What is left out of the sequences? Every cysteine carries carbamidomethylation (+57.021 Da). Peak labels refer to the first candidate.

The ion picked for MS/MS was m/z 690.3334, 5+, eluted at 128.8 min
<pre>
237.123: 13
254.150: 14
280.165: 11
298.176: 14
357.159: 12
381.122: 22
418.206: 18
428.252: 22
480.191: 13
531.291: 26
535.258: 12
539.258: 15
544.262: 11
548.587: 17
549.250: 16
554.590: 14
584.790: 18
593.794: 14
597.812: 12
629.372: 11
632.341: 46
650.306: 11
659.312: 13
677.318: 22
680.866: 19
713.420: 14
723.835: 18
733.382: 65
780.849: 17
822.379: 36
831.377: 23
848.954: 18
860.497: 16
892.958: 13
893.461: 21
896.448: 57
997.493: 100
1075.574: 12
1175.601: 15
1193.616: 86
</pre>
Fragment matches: nothing assigned
Peptide call: no confident match

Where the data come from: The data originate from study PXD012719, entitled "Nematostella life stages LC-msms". organism=Nematostella vectensis. The protein sample was treated with trypsin for digestion. Acquisition details: instrument Q Exactive, fragmentation HCD.